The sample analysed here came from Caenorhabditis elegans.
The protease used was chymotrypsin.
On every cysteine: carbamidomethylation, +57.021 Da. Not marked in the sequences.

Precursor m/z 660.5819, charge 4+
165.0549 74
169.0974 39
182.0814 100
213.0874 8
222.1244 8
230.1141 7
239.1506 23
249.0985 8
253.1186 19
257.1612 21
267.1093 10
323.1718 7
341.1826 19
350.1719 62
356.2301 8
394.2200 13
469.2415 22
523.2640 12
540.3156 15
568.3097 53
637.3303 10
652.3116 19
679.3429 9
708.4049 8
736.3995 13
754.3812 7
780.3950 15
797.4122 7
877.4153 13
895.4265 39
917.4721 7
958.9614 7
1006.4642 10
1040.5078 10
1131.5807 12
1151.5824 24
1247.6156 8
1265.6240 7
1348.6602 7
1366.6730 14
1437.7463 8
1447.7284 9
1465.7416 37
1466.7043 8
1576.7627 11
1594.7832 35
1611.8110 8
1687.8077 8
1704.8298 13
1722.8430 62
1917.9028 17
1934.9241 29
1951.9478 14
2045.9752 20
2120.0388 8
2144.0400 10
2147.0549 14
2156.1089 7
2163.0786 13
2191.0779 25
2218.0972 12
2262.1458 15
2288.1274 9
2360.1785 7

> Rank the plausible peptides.
KQHEEKDQKNTVEQPDKGAVPAY, probability 0.99

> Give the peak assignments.
y(1) = 182.0814; y(2) = 253.1186; y(3) = 350.1719; y(9) = 917.4721; y(12)^2 = 637.3303; b(2) = 257.1612; b(3) = 394.2200; b(4) = 523.2640; b(5) = 652.3116; b(6) = 780.3950; b(7) = 895.4265; b(9) = 1151.5824; b(10) = 1265.6240; b(11) = 1366.6730; b(12) = 1465.7416; b(13) = 1594.7832; b(14) = 1722.8430; b(16) = 1934.9241; b(18) = 2120.0388; b(19) = 2191.0779; y(13)-17^2 = 679.3429; b(2)-18 = 239.1506; b(7)-18 = 877.4153; b(8)-17 = 1006.4642; b(10)-18 = 1247.6156; b(11)-18 = 1348.6602; b(12)-18 = 1447.7284; b(13)-18 = 1576.7627; b(14)-18 = 1704.8298; b(16)-17 = 1917.9028; b(16)-18^2 = 958.9614; b(17)-17 = 2045.9752; a(12) = 1437.7463; a(19) = 2163.0786; int PA = 169.0974; int PD = 213.0874; int HE-18 = 249.0985; int HE = 267.1093; int PDK = 341.1826; int KGAV = 356.2301; int QPDK = 469.2415; int PDKGAV = 568.3097

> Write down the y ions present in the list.
y1, y2, y3, y9 and y12.

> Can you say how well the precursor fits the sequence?
Expected m/z 660.5820; deviation -0.1 ppm.